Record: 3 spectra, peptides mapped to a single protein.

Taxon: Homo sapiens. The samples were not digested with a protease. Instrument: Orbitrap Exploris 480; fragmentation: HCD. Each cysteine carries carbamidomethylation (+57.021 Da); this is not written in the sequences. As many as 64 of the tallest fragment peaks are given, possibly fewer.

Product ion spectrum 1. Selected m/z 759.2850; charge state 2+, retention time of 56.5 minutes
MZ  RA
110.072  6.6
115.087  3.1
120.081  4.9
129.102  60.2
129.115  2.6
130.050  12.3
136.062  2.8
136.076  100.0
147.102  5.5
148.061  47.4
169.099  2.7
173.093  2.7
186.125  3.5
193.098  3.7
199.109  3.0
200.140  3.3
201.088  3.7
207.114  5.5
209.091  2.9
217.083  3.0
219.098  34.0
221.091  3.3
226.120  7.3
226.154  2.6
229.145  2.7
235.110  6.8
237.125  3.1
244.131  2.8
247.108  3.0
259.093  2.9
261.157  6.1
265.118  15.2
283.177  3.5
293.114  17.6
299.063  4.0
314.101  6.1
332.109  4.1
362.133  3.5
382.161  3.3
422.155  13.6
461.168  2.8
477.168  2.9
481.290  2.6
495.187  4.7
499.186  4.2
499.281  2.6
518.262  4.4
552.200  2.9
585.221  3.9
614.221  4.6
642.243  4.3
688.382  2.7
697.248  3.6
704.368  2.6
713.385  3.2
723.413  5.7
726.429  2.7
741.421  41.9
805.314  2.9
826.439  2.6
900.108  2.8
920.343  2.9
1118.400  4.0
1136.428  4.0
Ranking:
1) YEEYGYDDTYAE (confident, 99%)
Ion assignments:
mz,ion
136.076,immonium Y
148.061,y1
219.098,y2
293.114,b2
265.118,a2
422.155,b3
130.050,y1-H2O
235.110,int(YA)
314.101,int(DDT-H2O)
207.114,int(YA-CO)
642.243,b5
499.186,int(YGYD)
332.109,int(DDT)
1118.400,b9-H2O
585.221,b4
201.088,y2-H2O
193.098,int(YG-CO)
382.161,y3
221.091,int(YG)
217.083,int(DT)
920.343,b7
259.093,int(EE)
805.314,b6

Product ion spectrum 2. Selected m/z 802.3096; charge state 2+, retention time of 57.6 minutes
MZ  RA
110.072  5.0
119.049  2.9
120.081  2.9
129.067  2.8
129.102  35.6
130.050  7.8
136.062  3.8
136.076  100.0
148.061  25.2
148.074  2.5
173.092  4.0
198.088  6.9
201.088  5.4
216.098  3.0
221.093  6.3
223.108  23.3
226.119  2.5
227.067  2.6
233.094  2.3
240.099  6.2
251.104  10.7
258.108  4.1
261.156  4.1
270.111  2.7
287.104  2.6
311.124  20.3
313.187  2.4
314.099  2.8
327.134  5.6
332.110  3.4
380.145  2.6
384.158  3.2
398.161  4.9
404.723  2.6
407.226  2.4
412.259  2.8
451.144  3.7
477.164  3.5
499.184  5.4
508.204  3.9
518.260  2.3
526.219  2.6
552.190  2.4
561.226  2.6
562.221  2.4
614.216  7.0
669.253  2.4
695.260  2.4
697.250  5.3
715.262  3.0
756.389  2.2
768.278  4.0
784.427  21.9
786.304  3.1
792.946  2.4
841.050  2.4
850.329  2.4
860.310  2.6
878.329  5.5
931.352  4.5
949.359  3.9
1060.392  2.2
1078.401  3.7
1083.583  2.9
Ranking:
1) YGYDDTYAEQSYE (confident, 99%)
Ion assignments:
mz,ion
136.076,immonium Y
148.061,y1
223.108,int(SY-CO)
311.124,y2
251.104,int(SY)
130.050,y1-H2O
614.216,b5
198.088,int(QS-H2O)
221.093,b2
240.099,int(EQ-H2O)
878.329,b7
201.088,int(AE)
499.184,b4
697.250,b6-H2O
398.161,y3
931.352,b8-H2O
258.108,int(EQ)
173.092,int(AE-CO)
949.359,b8
508.204,y4-H2O
1078.401,b9
332.110,int(DDT)
384.158,b3
216.098,int(QS)
715.262,b6
314.099,int(DDT-H2O)
860.310,b7-H2O
380.145,y3-H2O
526.219,y4
850.329,a7
233.094,int(SY-H2O)
1060.392,b9-H2O

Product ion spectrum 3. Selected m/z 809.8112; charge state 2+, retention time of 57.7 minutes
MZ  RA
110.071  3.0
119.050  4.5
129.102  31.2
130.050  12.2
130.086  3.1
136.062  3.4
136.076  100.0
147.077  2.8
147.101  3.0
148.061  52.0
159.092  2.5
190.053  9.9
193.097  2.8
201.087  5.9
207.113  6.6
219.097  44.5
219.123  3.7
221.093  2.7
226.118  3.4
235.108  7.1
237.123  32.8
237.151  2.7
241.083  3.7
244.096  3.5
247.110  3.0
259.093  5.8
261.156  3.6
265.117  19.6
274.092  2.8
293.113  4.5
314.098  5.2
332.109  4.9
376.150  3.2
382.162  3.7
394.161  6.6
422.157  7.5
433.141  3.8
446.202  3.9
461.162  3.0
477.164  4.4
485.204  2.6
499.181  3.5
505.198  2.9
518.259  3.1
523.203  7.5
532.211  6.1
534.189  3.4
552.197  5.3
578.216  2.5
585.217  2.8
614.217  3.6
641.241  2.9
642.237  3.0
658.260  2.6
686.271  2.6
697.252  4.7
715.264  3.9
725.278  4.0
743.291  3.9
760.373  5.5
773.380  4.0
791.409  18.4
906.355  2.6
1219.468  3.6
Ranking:
1) TYEEYGYDDTYAE (confident, 99%)
Ion assignments:
mz,ion
136.076,immonium Y
148.061,y1
219.097,y2
237.123,a2
265.117,b2
130.050,y1-H2O
523.203,b4
422.157,int(YEE)
235.108,int(YA)
394.161,b3
207.113,int(YA-CO)
201.087,y2-H2O
259.093,int(EE)
314.098,int(DDT-H2O)
332.109,int(DDT)
293.113,int(YE)
725.278,b6-H2O
743.291,b6
241.083,int(EE-H2O)
382.162,y3
499.181,int(YGYD)
376.150,b3-H2O
247.110,b2-H2O
505.198,b4-H2O
193.097,int(YG-CO)
585.217,int(YEEY)
221.093,int(YG)
686.271,b5
906.355,b7

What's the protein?
KH domain-containing, RNA-binding, signal transduction-associated protein 1 (KHDRBS1, Q07666).

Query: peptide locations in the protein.
TYEEYGYDDTYAE (365-377), YEEYGYDDTYAE (366-377), YGYDDTYAEQSYE (369-381).

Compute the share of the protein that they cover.
Together they cover 17 out of 443 residues (4%).